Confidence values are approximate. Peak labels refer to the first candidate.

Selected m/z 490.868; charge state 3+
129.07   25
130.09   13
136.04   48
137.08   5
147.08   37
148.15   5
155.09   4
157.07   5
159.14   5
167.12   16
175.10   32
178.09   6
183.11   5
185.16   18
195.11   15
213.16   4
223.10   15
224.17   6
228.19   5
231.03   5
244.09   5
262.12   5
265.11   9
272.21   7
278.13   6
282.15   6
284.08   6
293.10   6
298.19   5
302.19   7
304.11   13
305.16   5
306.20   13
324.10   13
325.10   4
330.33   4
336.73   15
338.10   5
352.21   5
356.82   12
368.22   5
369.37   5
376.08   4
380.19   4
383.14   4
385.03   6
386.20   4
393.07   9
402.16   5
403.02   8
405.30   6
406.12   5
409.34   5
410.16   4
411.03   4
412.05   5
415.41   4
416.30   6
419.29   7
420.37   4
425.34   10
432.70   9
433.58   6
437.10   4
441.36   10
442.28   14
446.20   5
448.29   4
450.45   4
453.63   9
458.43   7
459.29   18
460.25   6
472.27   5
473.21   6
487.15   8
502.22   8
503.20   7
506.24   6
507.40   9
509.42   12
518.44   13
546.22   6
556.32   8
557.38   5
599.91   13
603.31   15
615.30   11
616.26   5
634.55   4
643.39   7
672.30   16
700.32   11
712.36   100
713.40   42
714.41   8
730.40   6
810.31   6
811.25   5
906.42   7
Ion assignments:
ion	m/z
imm. Y	136.04
a2	147.08
y1 or b2	175.10
y2	304.11
b3	338.10
y6-H3PO4(2+)	356.82
y7-H3PO4(2+)	425.34
y4-H3PO4	502.22
y9-H3PO4(2+)	518.44
b11-H3PO4(2+) or y10-H3PO4(2+)	599.91
y5-H3PO4	615.30
y5-H3PO4 M+1	616.26
y6-H3PO4	712.36
y6-H3PO4 M+1	713.40
y6	810.31
y8-H3PO4	906.42
Peptide call: SSYEGHPLS(ph)EER
Match probability: 99%
Modifications: phosphorylation on S9
Formula: C58H88N17O26P
Calculated mass: 1469.5824 Da
Share of listed intensity explained: 37%
Backbone bonds with an ion: 3 of 11
From protein: Secretogranin-1 (Chgb, P16014)
Species: Mus musculus
Neutral mass: 1469.582 Da
Stretches of unproven order: S1-Y3, E4-H6, P7-E10, E11-R12

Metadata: The sample derives from Mus musculus. Data were collected on Orbitrap Fusion Lumos. Fragment m/z values are accurate only to about 0.5.